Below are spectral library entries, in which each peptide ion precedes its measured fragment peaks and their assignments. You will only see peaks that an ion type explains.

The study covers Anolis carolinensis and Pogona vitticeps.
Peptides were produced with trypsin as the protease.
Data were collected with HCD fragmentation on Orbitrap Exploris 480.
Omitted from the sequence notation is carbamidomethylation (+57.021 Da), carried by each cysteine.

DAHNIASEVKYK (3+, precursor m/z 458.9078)
110.072;32% <H immonium>
129.103;100% <y1-H2O+>
136.077;14% <Y immonium>
147.114;17% <y1+>
159.076;19% <a2+>
269.177;13% <y4++>
324.130;21% <b3+>
396.888;18% <y10+++>
438.175;51% <b4+>
537.342;19% <y4+>
551.259;48% <b5+>
666.386;15% <y5+>
753.417;38% <y6+>
Confidence: 99%

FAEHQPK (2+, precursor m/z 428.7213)
110.072;11% <H immonium>
120.081;100% <F immonium>
129.103;16% <y1-H2O+>
130.087;6% <y1-NH3+>
191.119;24% <a2+>
219.114;15% <b2+>
226.158;5% <y2-H2O+>
244.167;9% <y2+>
249.100;7% <int EH-H2O>
266.125;19% <int HQ>
267.109;4% <int EH>
319.668;7% <y5++>
354.213;8% <y3-H2O+>
355.186;20% <y6++>
372.224;6% <y3+>
395.168;15% <int EHQ>
466.206;11% <int AEHQ>
509.285;14% <y4+>
613.281;5% <b5+>
638.328;17% <y5+>
709.367;24% <y6+>
Confidence: 98%